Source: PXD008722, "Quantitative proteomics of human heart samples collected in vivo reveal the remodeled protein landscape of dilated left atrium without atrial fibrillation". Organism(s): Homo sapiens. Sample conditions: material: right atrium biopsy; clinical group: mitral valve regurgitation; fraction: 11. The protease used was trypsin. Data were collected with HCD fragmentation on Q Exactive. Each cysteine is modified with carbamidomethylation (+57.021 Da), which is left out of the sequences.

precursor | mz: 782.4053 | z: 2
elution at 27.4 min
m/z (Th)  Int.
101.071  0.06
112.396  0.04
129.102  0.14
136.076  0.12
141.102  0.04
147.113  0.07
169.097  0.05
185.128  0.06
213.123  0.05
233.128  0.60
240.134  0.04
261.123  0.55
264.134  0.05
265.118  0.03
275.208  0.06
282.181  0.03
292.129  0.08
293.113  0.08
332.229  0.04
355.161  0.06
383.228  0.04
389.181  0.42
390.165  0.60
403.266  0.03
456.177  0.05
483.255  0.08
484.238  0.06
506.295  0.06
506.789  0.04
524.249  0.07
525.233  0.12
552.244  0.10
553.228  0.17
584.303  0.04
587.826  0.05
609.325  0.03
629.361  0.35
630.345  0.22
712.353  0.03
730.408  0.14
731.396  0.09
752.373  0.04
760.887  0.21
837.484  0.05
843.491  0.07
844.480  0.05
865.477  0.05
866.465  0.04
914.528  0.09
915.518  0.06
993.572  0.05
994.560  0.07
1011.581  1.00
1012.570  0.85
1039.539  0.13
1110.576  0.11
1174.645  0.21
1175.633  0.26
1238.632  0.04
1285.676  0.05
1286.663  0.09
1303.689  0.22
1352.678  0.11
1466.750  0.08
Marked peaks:
| m/z | ion |
|---|---|
| 147.113 | y1 |
| 275.208 | y2 |
| 403.266 | y3 |
| 629.361 | y5 |
| 730.408 | y6 |
| 843.491 | y7 |
| 914.528 | y8 |
| 1011.581 | y9 |
| 506.295 | y9++ |
| 1174.645 | y10 |
| 587.826 | y10++ |
| 1303.689 | y11 |
| 1466.750 | y12 |
| 261.123 | b2 |
| 390.165 | b3 |
| 553.228 | b4 |
| 129.102 | y1-H2O |
| 993.572 | y9-H2O |
| 994.560 | y9-NH3 |
| 1285.676 | y11-H2O |
| 1286.663 | y11-NH3 |
| 233.128 | a2 |
| 525.233 | a4 |
| 141.102 | int. PA-CO |
| 169.097 | int. PA |
| 185.128 | int. AL |
| 265.118 | int. YQ(deam)-CO |
| 282.181 | int. PAL |
| 293.113 | int. YQ(deam) |
| 355.161 | int. PEQ |
| 383.228 | int. PALT |
| 456.177 | int. YQ(deam)Y |
| 483.255 | int. PEQK |
| 609.325 | int. PALTPE |
| 101.071 | immonium Q |
| 136.076 | immonium Y |
First choice: PYQ(deam)YPALTPEQKK, probability 99%
Formula: C73H110N16O22
Error: -1.3 ppm
Intensity explained: 63%
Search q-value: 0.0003
Protein match: Fructose-bisphosphate aldolase A (ALDOA, P04075)
Location: 2-14
Species: Homo sapiens
Neutral mass: 1562.796 Da
Order not shown by the fragments: P9-E10